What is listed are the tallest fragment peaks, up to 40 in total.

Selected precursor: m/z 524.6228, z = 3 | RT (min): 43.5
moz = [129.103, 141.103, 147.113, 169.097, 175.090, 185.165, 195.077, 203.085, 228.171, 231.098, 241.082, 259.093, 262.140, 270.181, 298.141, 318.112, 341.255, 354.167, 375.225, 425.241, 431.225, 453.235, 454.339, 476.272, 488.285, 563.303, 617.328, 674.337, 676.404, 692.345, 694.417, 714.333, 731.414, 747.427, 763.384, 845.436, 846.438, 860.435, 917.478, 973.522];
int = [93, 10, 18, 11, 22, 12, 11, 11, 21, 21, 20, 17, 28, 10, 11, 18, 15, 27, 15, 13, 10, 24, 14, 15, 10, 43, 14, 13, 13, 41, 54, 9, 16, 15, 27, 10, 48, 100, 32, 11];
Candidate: EELVKIPAESTLDK - secure, 99%
PTMs: none; Chemical formula: C69H118N16O25; Share of listed intensity explained: 70%; Bonds covered: 10 of 13; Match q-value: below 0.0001; Measured neutral mass: 1570.847 Da
Ion assignments: [(129.103, "y1-H2O+"), (141.103, "int(PA-CO)"), (147.113, "y1+"), (169.097, "int(PA)"), (228.171, "int(VK)"), (231.098, "a2+"), (241.082, "b2-H2O+"), (259.093, "b2+"), (262.140, "y2+"), (298.141, "int(PAE)"), (341.255, "int(LVK)"), (354.167, "b3-H2O+"), (375.225, "y3+"), (453.235, "b4-H2O+"), (454.339, "int(LVKI)"), (476.272, "y4+"), (563.303, "y5+"), (674.337, "y6-H2O+"), (692.345, "y6+"), (694.417, "b6-H2O+"), (763.384, "y7+"), (860.435, "y8+"), (973.522, "y9+")]

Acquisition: The origin of the sample is Sordaria macrospora. The sample: strain: R19027 (wild type); genotype: wild type; genome: PRJNA391581; material: mycelium; time: 7 days; medium: BMM liquid medium; method: trypsin digestion, pH 8. Cleavage enzyme: trypsin.